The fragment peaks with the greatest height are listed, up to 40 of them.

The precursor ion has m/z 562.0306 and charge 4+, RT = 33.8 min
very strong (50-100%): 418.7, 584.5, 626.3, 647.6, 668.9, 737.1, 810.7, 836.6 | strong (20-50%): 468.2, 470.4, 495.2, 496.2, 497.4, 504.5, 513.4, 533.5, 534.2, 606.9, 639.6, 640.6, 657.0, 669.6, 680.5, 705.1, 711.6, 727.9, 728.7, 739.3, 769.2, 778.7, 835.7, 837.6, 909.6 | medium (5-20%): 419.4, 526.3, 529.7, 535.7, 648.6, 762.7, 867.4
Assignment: LKGEM[Oxidation]M[Oxidation]DLQHGSLFLQTHK
Probability correct: 0.99
PTMs: oxidation on M5 and oxidation on M6
Elemental formula: C97H157N27O30S2
Calculated monoisotopic mass: 2244.1031 Da
Share of listed intensity explained: 46%
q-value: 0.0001
Protein match: L-lactate dehydrogenase B chain (LDHB, P00337)
Position in protein: 58-76
Observed mass: 2244.093 Da
Fragment annotation:
419.4	b7^2
496.2	y4-NH3
513.4	y4
584.5	y10^2
606.9	y15^3
626.3	y5
668.9	y17^3
680.5	b12^2
705.1	y12^2
711.6	y18^3
727.9	b13-H2O^2
737.1	b13^2
762.7	y13^2
810.7	b14^2
867.4	b15^2
909.6	y15^2

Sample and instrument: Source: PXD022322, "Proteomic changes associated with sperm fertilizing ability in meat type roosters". Material from Gallus gallus was analysed. Cleavage enzyme: trypsin. Instrument | LTQ Orbitrap Velos. Fragment m/z values are accurate only to about 0.5.